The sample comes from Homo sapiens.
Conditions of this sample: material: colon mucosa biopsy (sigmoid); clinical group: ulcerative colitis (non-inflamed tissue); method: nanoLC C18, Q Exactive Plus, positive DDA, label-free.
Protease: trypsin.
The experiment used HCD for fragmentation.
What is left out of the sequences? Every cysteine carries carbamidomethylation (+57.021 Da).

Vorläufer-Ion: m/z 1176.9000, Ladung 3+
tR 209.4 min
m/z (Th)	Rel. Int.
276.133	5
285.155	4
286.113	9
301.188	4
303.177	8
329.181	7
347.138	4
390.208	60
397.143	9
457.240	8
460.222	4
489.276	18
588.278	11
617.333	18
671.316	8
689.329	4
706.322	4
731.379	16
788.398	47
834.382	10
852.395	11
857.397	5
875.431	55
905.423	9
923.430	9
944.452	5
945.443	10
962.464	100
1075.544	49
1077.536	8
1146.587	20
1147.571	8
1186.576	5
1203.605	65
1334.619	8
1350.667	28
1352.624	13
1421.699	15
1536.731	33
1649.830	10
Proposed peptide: MTGGLQTYASDQVQNNGLIDAFGALSSGNGAVSQR via the M+1 peak (likely, 80%) or MTGGLQTYASDQVQNN(+0.98)GLIDAFGALSSGNGAVSQR (unlikely, 5%) or something else (unlikely, 15%)
Protein: Calcium-activated chloride channel regulator 1 (CLCA1, A8K7I4)
Species: Homo sapiens
Precursor neutral mass: 3527.678 Da (M+1 peak)
Peak assignments (first sequence): y2 (303.18), y3 (390.21), y4 (489.28), y6 (617.33), y7 (731.38), y8 (788.40), y9 (875.43), y10 (962.46), y11 (1075.54), y12 (1146.59), y13 (1203.61), y14 (1350.67), y15 (1421.70), y16 (1536.73), y17 (1649.83), b4 (347.14), b5 (460.22), b6 (588.28), b7 (689.33), b8 (852.40), b9 (923.43), b13 (1352.62), y10-H2O (944.45), y10-NH3 (945.44), y13-NH3 (1186.58), b7-H2O (671.32), b8-H2O (834.38), b9-H2O (905.42), b13-H2O (1334.62), AFG internal (276.13), NGL internal (285.16), NNG internal (286.11), TGGL internal (329.18)